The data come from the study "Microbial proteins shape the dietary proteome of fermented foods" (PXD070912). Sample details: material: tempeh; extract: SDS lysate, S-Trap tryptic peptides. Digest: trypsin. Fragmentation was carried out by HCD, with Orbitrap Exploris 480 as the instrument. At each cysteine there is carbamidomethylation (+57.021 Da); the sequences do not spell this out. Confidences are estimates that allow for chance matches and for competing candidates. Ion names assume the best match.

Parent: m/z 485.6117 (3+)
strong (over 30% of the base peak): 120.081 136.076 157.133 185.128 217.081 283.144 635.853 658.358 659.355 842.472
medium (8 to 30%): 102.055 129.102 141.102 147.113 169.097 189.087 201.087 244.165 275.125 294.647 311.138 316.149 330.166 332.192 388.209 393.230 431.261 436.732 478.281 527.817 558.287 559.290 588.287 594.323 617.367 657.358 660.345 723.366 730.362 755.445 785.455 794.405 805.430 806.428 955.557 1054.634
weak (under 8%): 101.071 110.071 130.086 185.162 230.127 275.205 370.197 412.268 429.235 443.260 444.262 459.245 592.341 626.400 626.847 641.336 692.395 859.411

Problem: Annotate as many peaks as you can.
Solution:
- 102.06: imm. E
- 110.07: imm. H
- 129.10: y1-H2O
- 130.09: y1-NH3
- 147.11: y1
- 157.13: a2
- 185.13: b2
- 244.17: a3
- 275.21: y2
- 316.15: int. SEV
- 330.17: int. LSE
- 412.27: y3
- 429.24: int. LSEV
- 478.28: y8^2+
- 527.82: y9^2+
- 592.34: y10^2+
- 626.40: y5
- 626.85: y11-H2O^2+
- 635.85: y11^2+
- 692.40: y12^2+
- 755.45: y6
- 842.47: y7
- 955.56: y8
- 1054.63: y9

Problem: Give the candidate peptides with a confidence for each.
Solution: ALSEVISETLHKK, 99%
Likely co-fragmented peptide: HHLAEAAEYVGQK, 3+, precursor 484.91. Ions: b2 275.13, y3 332.19, b3 388.21, y4 431.26, b4 459.25, b5 588.29, y5 594.32, y6 723.37, b7 730.36, y7 794.41, b8 859.41